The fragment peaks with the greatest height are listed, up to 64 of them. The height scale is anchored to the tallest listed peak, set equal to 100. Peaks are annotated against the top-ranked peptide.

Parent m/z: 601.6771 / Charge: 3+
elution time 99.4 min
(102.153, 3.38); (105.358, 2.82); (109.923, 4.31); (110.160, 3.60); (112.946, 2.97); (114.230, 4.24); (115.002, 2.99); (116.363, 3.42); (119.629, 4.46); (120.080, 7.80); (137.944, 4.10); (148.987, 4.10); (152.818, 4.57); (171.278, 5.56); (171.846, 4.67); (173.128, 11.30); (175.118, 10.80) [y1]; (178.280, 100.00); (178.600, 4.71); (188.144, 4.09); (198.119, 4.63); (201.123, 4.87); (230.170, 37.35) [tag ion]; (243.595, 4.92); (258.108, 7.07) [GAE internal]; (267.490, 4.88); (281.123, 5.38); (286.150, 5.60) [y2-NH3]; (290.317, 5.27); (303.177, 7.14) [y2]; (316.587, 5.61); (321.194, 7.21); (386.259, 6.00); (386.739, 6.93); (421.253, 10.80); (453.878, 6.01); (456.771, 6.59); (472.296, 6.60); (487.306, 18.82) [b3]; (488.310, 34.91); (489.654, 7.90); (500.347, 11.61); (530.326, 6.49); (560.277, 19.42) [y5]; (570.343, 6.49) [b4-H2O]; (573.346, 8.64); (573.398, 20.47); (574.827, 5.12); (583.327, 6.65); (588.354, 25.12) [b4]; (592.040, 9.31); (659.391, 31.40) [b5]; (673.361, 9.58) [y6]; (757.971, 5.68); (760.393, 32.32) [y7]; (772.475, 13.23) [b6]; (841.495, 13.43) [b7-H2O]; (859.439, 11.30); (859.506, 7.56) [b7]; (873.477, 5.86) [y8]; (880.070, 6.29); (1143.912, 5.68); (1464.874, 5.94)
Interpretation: (tmt)-SVATALSALSLGAEQR [secure]
Mods: a TMT 6/10/11-plex tag on the N-terminus; Chemical formula: C74[13C]4H136N21[15N]O26; Precursor mass error: -0.3 ppm; Bond coverage: 11 of 15; Measured neutral mass: 1802.009 Da; Termini: one end was not made by the enzyme; Residues the ladder does not order: S1-A3, G12-E14

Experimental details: The study's record names Canis lupus familiaris and Angiostrongylus vasorum. The proteins were cleaved with trypsin. Instrument and fragmentation method: Orbitrap Fusion Lumos, HCD.